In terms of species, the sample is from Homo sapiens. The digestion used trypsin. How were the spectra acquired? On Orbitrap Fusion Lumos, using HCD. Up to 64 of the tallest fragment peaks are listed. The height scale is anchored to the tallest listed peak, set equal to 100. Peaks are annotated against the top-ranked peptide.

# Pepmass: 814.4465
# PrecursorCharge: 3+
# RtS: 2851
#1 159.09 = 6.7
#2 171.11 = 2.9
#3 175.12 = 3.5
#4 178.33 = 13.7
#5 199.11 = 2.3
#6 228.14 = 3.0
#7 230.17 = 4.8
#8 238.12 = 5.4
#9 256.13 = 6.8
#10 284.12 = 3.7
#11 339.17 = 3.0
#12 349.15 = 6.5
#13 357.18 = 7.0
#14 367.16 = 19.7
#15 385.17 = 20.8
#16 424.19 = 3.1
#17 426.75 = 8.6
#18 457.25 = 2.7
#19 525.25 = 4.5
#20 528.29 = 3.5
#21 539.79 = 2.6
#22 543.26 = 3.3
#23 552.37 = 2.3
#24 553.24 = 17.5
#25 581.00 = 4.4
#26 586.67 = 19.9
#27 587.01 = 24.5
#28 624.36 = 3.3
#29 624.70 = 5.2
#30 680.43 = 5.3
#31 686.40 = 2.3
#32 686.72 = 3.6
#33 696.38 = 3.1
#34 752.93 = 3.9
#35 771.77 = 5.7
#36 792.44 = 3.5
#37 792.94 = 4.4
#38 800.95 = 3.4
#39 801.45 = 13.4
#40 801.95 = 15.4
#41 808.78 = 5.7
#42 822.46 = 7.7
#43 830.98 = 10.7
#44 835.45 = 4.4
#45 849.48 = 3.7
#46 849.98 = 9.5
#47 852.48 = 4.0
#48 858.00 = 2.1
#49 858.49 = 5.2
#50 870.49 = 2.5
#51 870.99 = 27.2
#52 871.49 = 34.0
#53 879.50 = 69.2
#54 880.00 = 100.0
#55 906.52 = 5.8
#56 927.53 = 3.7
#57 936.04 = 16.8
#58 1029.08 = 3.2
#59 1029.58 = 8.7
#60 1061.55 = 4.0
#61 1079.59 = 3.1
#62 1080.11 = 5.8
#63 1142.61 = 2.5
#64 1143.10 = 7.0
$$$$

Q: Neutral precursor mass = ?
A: It comes to 2440.318 Da, via (m/z − 1.00728) × 3.

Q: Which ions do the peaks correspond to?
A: [(175.12, "y1+"), (457.25, "y4+"), (528.29, "y5+"), (852.48, "y8+"), (426.75, "y8++"), (539.79, "y10++"), (830.98, "y13++"), (879.50, "y14++"), (936.04, "y15++"), (1029.08, "y16++"), (1079.59, "y17++"), (284.12, "b3+"), (385.17, "b4+"), (835.45, "y8-NH3+"), (1061.55, "y10-NH3+"), (822.46, "y13-NH3++"), (870.49, "y14-H2O++"), (870.99, "y14-NH3++"), (927.53, "y15-NH3++"), (367.16, "b4-H2O+"), (553.24, "b5-H2O+"), (256.13, "a3+"), (357.18, "a4+"), (808.78, "prec-NH3+++"), (171.11, "internal-PT-CO"), (199.11, "internal-PT"), (552.37, "internal-PPK[TMT6plex]"), (680.43, "internal-PPK[TMT6plex]Q"), (906.52, "internal-PPK[TMT6plex]QPE"), (159.09, "imm. W"), (230.17, "whole tag"), (871.49, "y14-NH3++ 13C"), (880.00, "y14++ 13C")]

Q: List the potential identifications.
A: [Acetyl]-SGPTWLPPK[TMT6plex]QPEPARAPQGR
Estimated confidence: near certain, 99%

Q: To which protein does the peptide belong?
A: Thyroid receptor-interacting protein 6 (TRIP6, Q15654), residues 2 to 21.

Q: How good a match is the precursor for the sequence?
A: Since the calculated m/z is 814.4465, the error works out to -0.1 ppm.

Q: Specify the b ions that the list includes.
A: b3 and b4.

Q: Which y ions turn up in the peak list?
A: y1, y4, y5, y8, y10, y13, y14, y15, y16 and y17.